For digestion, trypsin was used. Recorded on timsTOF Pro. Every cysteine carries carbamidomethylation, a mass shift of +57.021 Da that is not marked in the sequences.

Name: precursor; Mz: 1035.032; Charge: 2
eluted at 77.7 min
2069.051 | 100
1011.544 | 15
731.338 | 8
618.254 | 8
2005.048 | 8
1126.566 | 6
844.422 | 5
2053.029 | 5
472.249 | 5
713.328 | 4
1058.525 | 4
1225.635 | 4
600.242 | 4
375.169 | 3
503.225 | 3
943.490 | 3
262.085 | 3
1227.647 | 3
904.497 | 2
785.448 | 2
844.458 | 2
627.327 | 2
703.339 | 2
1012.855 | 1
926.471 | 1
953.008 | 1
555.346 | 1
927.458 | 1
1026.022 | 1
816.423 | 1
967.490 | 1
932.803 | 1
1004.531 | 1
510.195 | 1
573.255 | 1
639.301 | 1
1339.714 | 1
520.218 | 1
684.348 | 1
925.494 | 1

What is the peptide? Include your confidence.
M(ox)NLQDLLVDPETIVHSTK, firm, 99%

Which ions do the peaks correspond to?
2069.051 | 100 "p"
1011.544 | 15 "y9"
731.338 | 8 "b6"
618.254 | 8 "b5"
2005.048 | 8 "?"
1126.566 | 6 "y10"
844.422 | 5 "b7"
2053.029 | 5 "?"
472.249 | 5 "y4"
713.328 | 4 "b6-H2O"
1058.525 | 4 "b9"
1225.635 | 4 "y11"
600.242 | 4 "b5-H2O"
375.169 | 3 "b3"
503.225 | 3 "b4"
943.490 | 3 "b8"
262.085 | 3 "b2"
1227.647 | 3 "?"
904.497 | 2 "y16++"
785.448 | 2 "y7"
844.458 | 2 "?"
627.327 | 2 "?"
703.339 | 2 "a6"
1012.855 | 1 "?"
926.471 | 1 "b8-NH3"
953.008 | 1 "y17-NH3++"
555.346 | 1 "?"
927.458 | 1 "?"
1026.022 | 1 "p-H2O++"
816.423 | 1 "a7"
967.490 | 1 "?"
932.803 | 1 "?"
1004.531 | 1 "?"
510.195 | 1 "?"
573.255 | 1 "?"
639.301 | 1 "?"
1339.714 | 1 "?"
520.218 | 1 "?"
684.348 | 1 "?"
925.494 | 1 "?"

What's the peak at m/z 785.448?
m/z 785.448 is due to y7, that is, the last 7 residues (TIVHSTK), charge 1+.